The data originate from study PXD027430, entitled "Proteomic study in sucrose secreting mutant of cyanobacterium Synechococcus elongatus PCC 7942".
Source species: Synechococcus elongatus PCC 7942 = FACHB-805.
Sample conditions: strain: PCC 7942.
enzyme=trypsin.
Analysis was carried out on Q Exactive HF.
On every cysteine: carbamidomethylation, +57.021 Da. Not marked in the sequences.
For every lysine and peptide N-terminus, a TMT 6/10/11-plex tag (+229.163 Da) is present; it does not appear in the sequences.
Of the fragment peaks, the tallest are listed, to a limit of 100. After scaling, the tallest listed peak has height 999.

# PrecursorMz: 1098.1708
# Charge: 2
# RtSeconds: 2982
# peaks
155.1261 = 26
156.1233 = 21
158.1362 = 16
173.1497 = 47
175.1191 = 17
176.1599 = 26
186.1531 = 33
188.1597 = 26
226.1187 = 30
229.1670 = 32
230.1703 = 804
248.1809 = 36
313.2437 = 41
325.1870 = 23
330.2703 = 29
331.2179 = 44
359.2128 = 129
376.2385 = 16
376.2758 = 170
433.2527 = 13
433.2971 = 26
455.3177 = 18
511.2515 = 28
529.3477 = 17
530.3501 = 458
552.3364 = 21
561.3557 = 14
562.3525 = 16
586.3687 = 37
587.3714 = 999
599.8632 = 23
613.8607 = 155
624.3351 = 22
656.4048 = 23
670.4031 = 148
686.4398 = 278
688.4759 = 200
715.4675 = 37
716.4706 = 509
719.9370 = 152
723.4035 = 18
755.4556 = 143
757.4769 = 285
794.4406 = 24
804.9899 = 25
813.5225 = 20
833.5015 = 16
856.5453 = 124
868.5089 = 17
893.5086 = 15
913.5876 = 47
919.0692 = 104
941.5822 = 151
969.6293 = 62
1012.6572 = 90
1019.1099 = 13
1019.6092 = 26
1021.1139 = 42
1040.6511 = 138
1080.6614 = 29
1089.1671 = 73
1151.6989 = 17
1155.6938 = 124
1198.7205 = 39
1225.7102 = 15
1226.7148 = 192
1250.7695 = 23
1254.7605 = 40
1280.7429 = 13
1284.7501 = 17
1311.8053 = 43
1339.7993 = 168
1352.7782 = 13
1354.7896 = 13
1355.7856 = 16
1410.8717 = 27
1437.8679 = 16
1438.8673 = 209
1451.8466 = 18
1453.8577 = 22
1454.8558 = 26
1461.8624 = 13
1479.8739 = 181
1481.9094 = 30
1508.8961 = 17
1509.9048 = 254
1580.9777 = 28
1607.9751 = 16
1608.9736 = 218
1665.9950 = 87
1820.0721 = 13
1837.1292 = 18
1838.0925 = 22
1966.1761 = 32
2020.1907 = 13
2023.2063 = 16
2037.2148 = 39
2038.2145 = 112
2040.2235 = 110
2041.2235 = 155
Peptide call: EKPQVGEIVAVGPGK
Est. probability: 99%
Competing matches: n/a
Mods: only the fixed ones; Formula: C91[13C]12H174N21[15N]3O27; Mass error: -1.1 ppm; Intensity explained: 83%; Protein: Co-chaperonin GroES (groES, P22880); Position in protein: 41-55; Measured neutral mass: 2194.327 Da; Order taken from the database: G6-E7
Annotated peaks: 226.12 internal PQ; 230.17 whole tag; 325.19 internal PQV; 331.22 a1; 359.21 b1; 376.28 y1; 433.30 y2; 455.32 internal KP; 511.25 internal PQVGE; 530.35 y3; 587.37 y4; 613.86 b7^2; 624.34 internal PQVGEI; 670.40 b8^2; 686.44 y5; 688.48 a2; 716.47 b2; 719.94 b9^2; 755.46 b10^2; 757.48 y6; 804.99 b11^2; 813.52 b3; 833.50 b12^2; 856.55 y7; 913.59 a4; 919.07 y14^2; 941.58 b4; 969.63 y8; 1012.66 a5; 1040.65 b5; 1089.17 p-18^2; 1155.69 y10; 1198.72 a7; 1226.71 b7; 1254.76 y11; 1311.81 a8; 1339.80 b8; 1410.87 a9; 1438.87 b9; 1461.86 y13-18; 1479.87 y13; 1481.91 a10; 1509.90 b10; 1580.98 a11; 1608.97 b11; 1666.00 b12; 1820.07 b14; 1837.13 y14